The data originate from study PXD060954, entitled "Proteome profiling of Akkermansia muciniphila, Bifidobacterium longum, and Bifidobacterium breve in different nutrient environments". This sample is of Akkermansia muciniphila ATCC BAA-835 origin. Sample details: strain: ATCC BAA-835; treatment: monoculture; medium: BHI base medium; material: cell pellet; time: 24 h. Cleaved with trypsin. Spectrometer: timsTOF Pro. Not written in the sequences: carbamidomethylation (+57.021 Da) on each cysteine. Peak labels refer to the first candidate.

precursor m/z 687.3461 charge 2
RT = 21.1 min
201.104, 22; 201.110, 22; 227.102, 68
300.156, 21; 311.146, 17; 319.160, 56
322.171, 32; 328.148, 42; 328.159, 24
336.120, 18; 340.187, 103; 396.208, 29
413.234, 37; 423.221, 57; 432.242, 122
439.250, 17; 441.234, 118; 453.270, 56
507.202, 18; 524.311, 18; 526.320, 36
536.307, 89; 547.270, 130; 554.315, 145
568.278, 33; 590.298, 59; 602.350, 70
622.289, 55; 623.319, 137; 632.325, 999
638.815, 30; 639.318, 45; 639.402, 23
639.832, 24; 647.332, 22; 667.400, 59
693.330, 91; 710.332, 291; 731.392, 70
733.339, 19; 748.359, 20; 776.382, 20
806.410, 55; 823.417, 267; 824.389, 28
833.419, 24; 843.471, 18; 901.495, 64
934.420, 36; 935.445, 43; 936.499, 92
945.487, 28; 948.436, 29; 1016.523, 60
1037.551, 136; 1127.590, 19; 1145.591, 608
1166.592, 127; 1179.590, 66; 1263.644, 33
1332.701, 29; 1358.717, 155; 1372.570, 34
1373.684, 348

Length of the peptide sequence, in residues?
Number of residues: 12.

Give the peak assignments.
622.289: y(5), 693.330: y(6), 806.410: y(7), 935.445: y(8), 1145.591: y(10), 638.815: y(11)(2+), 568.278: b(5), 1127.590: y(10)-H2O, 201.104: a(2), 1373.684: parent, 639.318: y(11)(2+)+i

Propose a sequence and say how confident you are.
PMPLEIAFQGDR
Estimated confidence: firm, 99%
Could also be: none